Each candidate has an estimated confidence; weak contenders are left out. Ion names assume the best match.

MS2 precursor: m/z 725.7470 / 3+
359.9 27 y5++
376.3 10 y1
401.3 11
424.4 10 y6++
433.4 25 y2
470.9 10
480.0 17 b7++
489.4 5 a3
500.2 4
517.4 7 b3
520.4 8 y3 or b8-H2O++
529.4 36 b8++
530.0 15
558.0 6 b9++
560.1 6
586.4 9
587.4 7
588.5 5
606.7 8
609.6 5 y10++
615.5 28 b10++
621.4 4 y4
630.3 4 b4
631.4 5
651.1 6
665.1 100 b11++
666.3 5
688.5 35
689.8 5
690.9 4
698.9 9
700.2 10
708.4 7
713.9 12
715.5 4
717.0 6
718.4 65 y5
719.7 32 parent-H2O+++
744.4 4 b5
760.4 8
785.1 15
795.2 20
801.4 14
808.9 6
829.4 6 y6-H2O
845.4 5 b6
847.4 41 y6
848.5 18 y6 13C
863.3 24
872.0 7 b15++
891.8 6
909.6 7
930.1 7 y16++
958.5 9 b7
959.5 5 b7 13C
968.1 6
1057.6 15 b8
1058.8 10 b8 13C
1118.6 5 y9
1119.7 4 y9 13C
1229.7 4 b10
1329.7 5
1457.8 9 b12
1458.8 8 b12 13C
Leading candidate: (+229.16)-STVINTLVGDVEPTSGK(+229.16) - very strong, 99%
Modifications: a TMT 6/10/11-plex tag on the N-terminus and a TMT 6/10/11-plex tag on K17
Monoisotopic mass: 2174.2200 Da
Bonds covered: 14 of 16
Protein: Cholesterol transporter ABCA5 (Abca5, Q8K448)
Taxon: Mus musculus
Precursor neutral mass: 2174.219 Da
Residues the ladder does not order: T2-V3, T14-S15

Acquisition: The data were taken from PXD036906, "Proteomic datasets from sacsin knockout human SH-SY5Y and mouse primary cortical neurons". The sample comes from Mus musculus. The digest was prepared with trypsin. Precursor fragmentation: CID. Fragment tolerance: 0.5 m/z.